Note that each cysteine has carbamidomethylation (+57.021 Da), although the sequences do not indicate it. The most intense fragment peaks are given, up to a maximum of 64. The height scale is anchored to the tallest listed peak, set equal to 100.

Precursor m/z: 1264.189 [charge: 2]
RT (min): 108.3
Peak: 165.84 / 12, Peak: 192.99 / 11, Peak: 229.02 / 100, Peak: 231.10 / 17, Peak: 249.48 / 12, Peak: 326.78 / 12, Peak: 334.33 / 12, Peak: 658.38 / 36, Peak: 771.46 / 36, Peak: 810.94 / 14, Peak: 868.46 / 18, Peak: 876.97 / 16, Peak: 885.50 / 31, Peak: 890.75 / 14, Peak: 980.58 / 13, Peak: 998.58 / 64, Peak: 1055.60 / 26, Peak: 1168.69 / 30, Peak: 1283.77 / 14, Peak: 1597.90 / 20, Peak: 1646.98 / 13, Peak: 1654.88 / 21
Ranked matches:
#1 KTITDVINIGIGGSDLGPLMVTEAL - strong
Formula: C111H191N27O37S
Share of listed intensity explained: 58%
From protein: Glucose-6-phosphate isomerase (GPI, P06744)
Position in protein: 147-171
Fragment ions: 998.58: b9; 658.38: b6; 771.46: b7; 885.50: b8; 1168.69: b11; 1055.60: b10; 1654.88: b17; 1597.90: b16; 868.46: b8-NH3; 231.10: int. TE; 980.58: b9-H2O

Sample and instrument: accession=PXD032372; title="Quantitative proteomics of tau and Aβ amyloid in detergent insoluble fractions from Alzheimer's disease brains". The biological material was derived from Homo sapiens. Experimental condition: material: frontal cortex; clinical group: Alzheimer's disease. Proteolysis: Lys-N. Instrument = Orbitrap Eclipse; fragmentation = HCD.